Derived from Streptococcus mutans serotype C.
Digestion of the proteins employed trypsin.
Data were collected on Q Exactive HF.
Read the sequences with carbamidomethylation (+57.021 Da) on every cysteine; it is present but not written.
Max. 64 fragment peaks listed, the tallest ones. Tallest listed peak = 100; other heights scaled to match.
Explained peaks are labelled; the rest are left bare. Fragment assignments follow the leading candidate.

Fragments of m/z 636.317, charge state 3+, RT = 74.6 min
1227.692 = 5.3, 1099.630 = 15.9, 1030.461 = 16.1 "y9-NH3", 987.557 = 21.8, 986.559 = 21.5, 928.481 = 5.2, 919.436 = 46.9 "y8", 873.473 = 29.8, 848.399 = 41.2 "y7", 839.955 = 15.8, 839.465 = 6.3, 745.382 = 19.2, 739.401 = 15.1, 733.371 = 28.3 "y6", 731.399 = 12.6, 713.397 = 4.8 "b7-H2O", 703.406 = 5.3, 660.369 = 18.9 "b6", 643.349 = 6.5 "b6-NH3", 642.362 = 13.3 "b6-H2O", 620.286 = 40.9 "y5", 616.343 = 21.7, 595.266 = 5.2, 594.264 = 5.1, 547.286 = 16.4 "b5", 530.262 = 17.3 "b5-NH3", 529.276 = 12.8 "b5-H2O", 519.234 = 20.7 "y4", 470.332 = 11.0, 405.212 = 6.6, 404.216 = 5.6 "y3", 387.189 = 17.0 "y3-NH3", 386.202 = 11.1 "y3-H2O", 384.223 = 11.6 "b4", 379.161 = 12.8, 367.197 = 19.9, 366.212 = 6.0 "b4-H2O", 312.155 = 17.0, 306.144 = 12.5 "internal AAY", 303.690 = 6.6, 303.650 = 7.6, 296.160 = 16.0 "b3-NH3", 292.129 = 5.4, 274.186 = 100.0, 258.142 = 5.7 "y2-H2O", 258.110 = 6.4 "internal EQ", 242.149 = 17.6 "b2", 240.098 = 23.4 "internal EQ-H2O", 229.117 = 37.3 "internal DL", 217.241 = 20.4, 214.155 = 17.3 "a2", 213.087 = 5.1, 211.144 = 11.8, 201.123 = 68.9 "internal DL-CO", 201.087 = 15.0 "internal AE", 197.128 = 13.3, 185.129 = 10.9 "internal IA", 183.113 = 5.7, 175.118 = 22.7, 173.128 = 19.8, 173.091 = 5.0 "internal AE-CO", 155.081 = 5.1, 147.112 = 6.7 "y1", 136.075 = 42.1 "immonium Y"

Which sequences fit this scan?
{"QIAAYLAEQADLTDQEK": "high"}

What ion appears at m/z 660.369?
It is b6 at m/z 660.369: the first 6 residues (QIAAYL), charge 1+.

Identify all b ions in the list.
b2, b4, b5 and b6.

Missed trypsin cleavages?
The peptide contains none.